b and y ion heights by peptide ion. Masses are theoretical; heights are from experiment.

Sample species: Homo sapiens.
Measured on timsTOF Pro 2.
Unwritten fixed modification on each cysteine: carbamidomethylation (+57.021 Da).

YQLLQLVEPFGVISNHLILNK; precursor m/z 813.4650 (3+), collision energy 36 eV
292.1292   24 b2 / 374.2398   29 y3 / 405.2133   45 b3 / 487.3239   8 y4 / 518.2973   39 b4 / 604.3615   27 y11 2+ / 646.3559   100 b5 / 726.4221   59 y13 2+ / 759.4399   7 b6 / 790.9434   28 y14 2+
840.4776   25 y15 2+ / 858.5084   31 b7 / 897.0197   69 y16 2+ / 938.5418   13 y8 / 961.0489   98 y17 2+ / 987.5510   52 b8 / 1017.5909   33 y18 2+ / 1051.6259   7 y9 / 1074.1329   33 y19 2+ / 1089.6198   20 b19 2+
1207.7157   9 y11 / 1288.6936   16 b11 / 1451.8369   8 y13

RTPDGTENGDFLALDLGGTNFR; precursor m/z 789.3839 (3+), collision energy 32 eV
379.1774   40 b7 2+ / 436.2303   18 y3 / 470.2358   4 b4 / 496.7616   34 y9 2+ / 522.2231   22 b10 2+ / 532.2802   34 y10 2+ / 537.2780   8 y4 / 588.8222   23 y11 2+ / 594.2994   18 y5 / 595.7573   21 b11 2+
628.3049   12 b6 / 651.3209   100 y6 / 652.2993   34 b12 2+ / 662.3564   24 y12 2+ / 687.8179   67 b13 2+ / 744.3599   20 b14 2+ / 748.3806   17 y14 2+ / 757.3475   15 b7 / 764.4050   60 y7 / 801.8734   28 b15 2+
805.4021   19 y15 2+ / 858.4154   27 b16 2+ / 879.4319   31 y8 / 886.9261   15 b17 2+ / 915.4368   32 b18 2+ / 928.4119   10 b9 / 965.9607   15 b19 2+ / 992.5160   10 y9 / 1022.9822   22 b20 2+ / 1043.4388   24 b10
1054.9978   32 y20 2+ / 1063.5531   4 y10 / 1176.6372   13 y11 / 1190.5072   17 b11 / 1303.5913   4 b12 / 1602.7395   5 b15

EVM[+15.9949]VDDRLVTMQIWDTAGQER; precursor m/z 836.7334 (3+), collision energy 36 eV
304.1616   29 y2 / 331.1668   63 y6 2+ / 376.1537   66 b3 / 432.2201   33 y3 / 481.7200   63 y8 2+ / 487.7342   30 b8 2+ / 489.2416   69 y4 / 537.2684   19 b9 2+ / 538.2620   47 y9 2+ / 560.2787   60 y5
587.7922   40 b10 2+ / 602.2913   44 y10 2+ / 653.3125   33 b11 2+ / 661.3264   44 y6 / 667.8115   54 y11 2+ / 717.3418   54 b12 2+ / 718.3354   26 y12 2+ / 773.8839   59 b13 2+ / 776.3533   92 y7 / 866.9235   36 b14 2+
902.4622   38 y15 2+ / 924.4370   21 b15 2+ / 959.9756   45 y16 2+ / 962.4326   100 y8 / 974.4612   37 b8 / 1010.4794   68 b17 2+ / 1017.4891   31 y17 2+ / 1067.0233   42 y18 2+ / 1073.5295   21 b9 / 1075.5167   66 y9
1140.5410   22 y19 2+ / 1174.5773   18 b10 / 1203.5753   76 y10 / 1305.6177   43 b11 / 1433.6763   15 b12 / 1435.6635   21 y12 / 1546.7604   19 b13

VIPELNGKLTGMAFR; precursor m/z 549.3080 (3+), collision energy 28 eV
322.1874   4 y2 / 393.2245   2 y3 / 490.7709   12 y9 2+ / 524.2650   11 y4 / 547.7924   20 y10 2+ / 581.2864   16 y5 / 604.3344   31 y11 2+ / 668.8557   25 y12 2+ / 682.3341   35 y6 / 717.3821   100 y13 2+
795.4182   19 y7 / 851.4985   8 b8 / 923.5131   2 y8 / 980.5346   12 y9 / 1094.5775   8 y10 / 1207.6616   6 y11

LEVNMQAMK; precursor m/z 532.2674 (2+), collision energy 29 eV
243.1339   24 b2 / 278.1533   7 y2 / 342.2024   10 b3 / 349.1904   14 y3 / 456.2453   10 b4 / 477.2490   21 y4 / 608.2895   20 y5 / 715.3444   4 b6 / 722.3324   52 y6 / 786.3815   1 b7
821.4008   100 y7 / 950.4434   54 y8

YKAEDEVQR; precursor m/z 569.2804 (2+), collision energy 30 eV
292.1656   11 b2 / 303.1775   1 y2 / 363.2027   3 b3 / 402.2459   4 y3 / 492.2453   3 b4 / 531.2885   8 y4 / 607.2722   4 b5 / 646.3155   10 y5 / 736.3148   1 b6 / 775.3581   23 y6
835.3832   3 b7 / 846.3952   100 y7 / 963.4418   1 b8 / 974.4902   3 y8

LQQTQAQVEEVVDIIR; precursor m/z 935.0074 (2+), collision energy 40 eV
370.2085   80 b3 / 599.3148   100 b5 / 670.3519   45 b6 / 714.4509   15 y6 / 798.4105   17 b7 / 843.4935   37 y7 / 897.4789   77 b8 / 972.5360   85 y8 / 1071.6045   65 y9 / 1199.6631   88 y10
1353.7009   15 b12 / 1468.7278   98 b13

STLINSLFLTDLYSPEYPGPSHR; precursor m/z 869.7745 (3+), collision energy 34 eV
302.1711   26 b3 / 415.2551   100 b4 / 563.7675   58 y10 2+ / 650.3369   56 y6 / 759.3546   77 y13 2+ / 866.4205   62 y15 2+ / 939.9547   42 y16 2+ / 1097.0342   83 y19 2+ / 1153.5762   51 y20 2+

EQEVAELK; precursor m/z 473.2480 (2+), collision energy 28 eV
258.1085   15 b2 / 260.1969   97 y2 / 387.1510   15 b3 / 389.2395   32 y3 / 460.2766   59 y4 / 486.2195   11 b4 / 557.2566   13 b5 / 559.3450   49 y5 / 686.2991   14 b6 / 688.3876   100 y6
816.4462   18 y7

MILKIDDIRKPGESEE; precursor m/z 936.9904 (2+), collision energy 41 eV
358.2159   100 b3 / 486.3109   72 b4 / 599.3949   62 b5 / 647.2519   65 y6 / 714.4219   32 b6 / 775.3469   35 y7 / 829.4488   14 b7 / 931.4479   48 y8 / 1044.5320   57 y9 / 1159.5590   59 y10
1226.7289   54 b10 / 1274.5859   14 y11